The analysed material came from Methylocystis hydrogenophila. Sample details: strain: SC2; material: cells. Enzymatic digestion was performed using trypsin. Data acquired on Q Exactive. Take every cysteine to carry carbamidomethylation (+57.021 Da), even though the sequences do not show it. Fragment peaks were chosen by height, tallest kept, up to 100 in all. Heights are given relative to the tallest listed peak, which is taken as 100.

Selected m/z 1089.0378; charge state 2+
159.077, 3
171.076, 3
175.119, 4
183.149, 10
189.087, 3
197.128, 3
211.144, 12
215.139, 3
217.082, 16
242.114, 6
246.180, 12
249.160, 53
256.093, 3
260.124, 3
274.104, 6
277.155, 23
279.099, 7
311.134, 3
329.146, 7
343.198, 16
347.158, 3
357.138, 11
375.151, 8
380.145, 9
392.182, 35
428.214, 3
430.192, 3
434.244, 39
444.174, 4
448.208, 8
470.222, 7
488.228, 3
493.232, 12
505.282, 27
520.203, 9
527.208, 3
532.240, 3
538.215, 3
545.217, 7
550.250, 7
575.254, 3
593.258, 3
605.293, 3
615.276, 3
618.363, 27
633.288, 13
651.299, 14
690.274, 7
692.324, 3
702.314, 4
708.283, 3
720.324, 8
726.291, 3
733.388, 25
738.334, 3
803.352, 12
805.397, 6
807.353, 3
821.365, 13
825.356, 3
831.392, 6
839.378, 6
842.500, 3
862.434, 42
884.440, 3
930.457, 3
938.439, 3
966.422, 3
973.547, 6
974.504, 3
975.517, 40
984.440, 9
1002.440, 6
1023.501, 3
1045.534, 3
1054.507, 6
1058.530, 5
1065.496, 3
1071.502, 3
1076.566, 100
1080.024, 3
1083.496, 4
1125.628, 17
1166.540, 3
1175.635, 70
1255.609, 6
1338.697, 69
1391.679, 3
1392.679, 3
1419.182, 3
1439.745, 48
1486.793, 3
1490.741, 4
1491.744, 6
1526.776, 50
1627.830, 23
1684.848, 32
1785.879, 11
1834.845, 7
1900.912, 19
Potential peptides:
1. LYDTGTSTYVTLEDLAGMVK (prob. 99%)
PTMs: none | Chemical formula: C96H153N21O34S | Precursor error: +0.0 ppm | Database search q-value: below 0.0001 | Source protein: Polyhydroxyalkanoate synthesis repressor PhaR (phaR, A0ABX6EFH4) | Position in protein: 18-37 | Observed mass: 2176.061 Da | Residues the ladder does not order: L1-Y2, G17-M18, V19-K20
Peak assignments: 246.180 = y2 +VK | 434.244 = y4 +GM | 505.282 = y5 +A | 618.363 = y6 +L | 733.388 = y7 +D | 862.434 = y8 +E | 975.517 = y9 +L | 1076.566 = y10 +T | 1175.635 = y11 +V | 1338.697 = y12 +Y | 1439.745 = y13 +T | 1526.776 = y14 +S | 1627.830 = y15 +T | 1684.848 = y16 +G | 1785.879 = y17 +T | 1900.912 = y18 +D | 277.155 = b2 +LY | 392.182 = b3 +D | 493.232 = b4 +T | 550.250 = b5 +G | 651.299 = b6 +T | 738.334 = b7 +S | 839.378 = b8 +T | 1002.440 = b9 +Y | 884.440 = y17-H2O 2+ | 532.240 = b5-H2O | 633.288 = b6-H2O | 720.324 = b7-H2O | 821.365 = b8-H2O | 984.440 = b9-H2O | 1083.496 = b10-H2O | 249.160 = a2 | 1080.024 = prec-H2O 2+ | 159.077 = TG internal | 171.076 = TS-H2O internal | 189.087 = TS internal | 197.128 = TL-H2O internal | 215.139 = TL internal | 217.082 = DT internal | 242.114 = TGT-H2O internal | 256.093 = DTG-H2O internal | 260.124 = TGT internal | 274.104 = DTG internal | 279.099 = YD internal | 347.158 = TGTS internal | 375.151 = DTGT internal | 380.145 = YDT internal